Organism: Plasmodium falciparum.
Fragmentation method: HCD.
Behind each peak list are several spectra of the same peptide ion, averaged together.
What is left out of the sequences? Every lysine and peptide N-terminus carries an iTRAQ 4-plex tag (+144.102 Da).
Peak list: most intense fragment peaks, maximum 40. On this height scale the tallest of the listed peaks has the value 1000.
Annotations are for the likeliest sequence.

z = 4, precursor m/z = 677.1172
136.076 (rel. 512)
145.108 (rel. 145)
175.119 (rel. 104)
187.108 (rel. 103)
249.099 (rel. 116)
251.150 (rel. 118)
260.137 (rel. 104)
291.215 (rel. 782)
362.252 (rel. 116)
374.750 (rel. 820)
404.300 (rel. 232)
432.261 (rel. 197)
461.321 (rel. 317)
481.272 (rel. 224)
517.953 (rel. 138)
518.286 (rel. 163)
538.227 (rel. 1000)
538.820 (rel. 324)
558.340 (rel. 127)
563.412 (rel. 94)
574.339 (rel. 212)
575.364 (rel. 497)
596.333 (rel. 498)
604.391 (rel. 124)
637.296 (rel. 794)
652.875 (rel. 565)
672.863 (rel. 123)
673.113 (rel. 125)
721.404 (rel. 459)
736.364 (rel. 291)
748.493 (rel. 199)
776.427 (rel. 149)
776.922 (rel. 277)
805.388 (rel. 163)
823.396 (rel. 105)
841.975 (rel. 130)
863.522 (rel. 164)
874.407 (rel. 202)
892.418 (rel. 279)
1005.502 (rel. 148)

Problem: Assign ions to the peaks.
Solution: 291.215 y1 +K, 563.412 y2 +K, 748.493 y4 +AN, 374.750 y4^2, 863.522 y5 +D, 432.261 y5^2, 538.820 y7^2 +NV, 596.333 y8^2 +D, 652.875 y9^2 +L, 721.404 y10^2 +H, 481.272 y10^3, 841.975 y12^2 +IQ, 260.137 b1 +D, 538.227 b3 +YD, 637.296 b4 +V, 736.364 b5 +V, 823.396 b6 +S, 776.427 y11-H2O^2, 776.922 y11-NH3^2, 805.388 b6-H2O, 892.418 b7-H2O, 1005.502 b8-H2O, 672.863 precursor-NH3^4, 187.108 internal-VS, 251.150 internal-HL, 136.076 Y immonium, 145.108 cleaved tag, 673.113 precursor-NH3^4+i

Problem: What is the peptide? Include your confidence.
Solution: DYDVVSSIIQHLDNVDANKK
Estimated confidence: 99%

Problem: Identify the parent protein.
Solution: Surface protein P113 (P113, Q8ILP3), residues 587 to 606.